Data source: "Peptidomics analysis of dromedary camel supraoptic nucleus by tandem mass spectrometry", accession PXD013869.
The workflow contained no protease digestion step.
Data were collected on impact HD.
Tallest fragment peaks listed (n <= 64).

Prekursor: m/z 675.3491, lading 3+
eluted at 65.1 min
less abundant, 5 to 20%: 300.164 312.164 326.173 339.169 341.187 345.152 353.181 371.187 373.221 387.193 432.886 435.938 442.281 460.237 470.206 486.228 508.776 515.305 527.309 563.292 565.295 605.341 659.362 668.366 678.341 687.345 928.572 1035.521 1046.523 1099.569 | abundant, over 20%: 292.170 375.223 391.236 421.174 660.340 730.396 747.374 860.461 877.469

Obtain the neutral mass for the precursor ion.
Taking the proton mass 1.00728 off the m/z and then multiplying by 3 gives 2023.025 Da.

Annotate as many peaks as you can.
375.22 [y3+ +IKD], 563.29 [y5+ +GM], 660.34 [y6+ +P], 747.37 [y7+ +S], 860.46 [y8+ +I], 1046.52 [y10+ +GE], 292.17 [b2+ +YK], 391.24 [b3+ +V], 659.36 [b6+ +PNG], 730.40 [b7+ +A], 877.47 [b8+ +F], 1035.52 [b10+ +TG], 565.30 [y11-H2O++], 373.22 [b3-H2O+], 387.19 [internal-GEIS]

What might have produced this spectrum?
YKVPNGAFTGEISPGMIKD (confident)

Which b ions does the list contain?
b2, b3, b6, b7, b8 and b10.